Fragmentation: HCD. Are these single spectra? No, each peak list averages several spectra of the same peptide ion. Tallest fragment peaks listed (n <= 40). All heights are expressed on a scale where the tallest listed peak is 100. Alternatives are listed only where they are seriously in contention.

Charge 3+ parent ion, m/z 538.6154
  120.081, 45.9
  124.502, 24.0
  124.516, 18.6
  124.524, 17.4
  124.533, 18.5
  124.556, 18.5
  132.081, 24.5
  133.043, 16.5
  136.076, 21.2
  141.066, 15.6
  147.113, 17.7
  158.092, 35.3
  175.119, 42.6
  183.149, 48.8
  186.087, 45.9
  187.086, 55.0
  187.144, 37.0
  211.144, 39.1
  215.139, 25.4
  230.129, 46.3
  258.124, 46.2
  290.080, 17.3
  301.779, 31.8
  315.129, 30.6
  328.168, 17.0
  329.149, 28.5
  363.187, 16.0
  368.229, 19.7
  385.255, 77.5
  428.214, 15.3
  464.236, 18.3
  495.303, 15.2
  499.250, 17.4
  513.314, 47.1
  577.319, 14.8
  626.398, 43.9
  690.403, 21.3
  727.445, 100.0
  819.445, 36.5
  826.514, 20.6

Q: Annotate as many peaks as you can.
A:
| m/z | ion |
|---|---|
| 175.119 | y(1) +R |
| 385.255 | y(3) +PL |
| 513.314 | y(4) +Q |
| 626.398 | y(5) +L |
| 727.445 | y(6) +T |
| 826.514 | y(7) +V |
| 186.087 | b(2) +NA |
| 315.129 | b(3) +E |
| 428.214 | b(4) +L |
| 499.250 | b(5) +A |
| 368.229 | y(3)-NH3 |
| 495.303 | y(4)-H2O |
| 158.092 | a(2) |
| 133.043 | immonium C(cam) |

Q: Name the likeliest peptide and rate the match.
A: NAELAC(cam)EVTLQPLR
How sure: 99%
Competing matches: -

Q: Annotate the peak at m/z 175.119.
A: m/z 175.119: y(1), the last residue (R), charge 1+.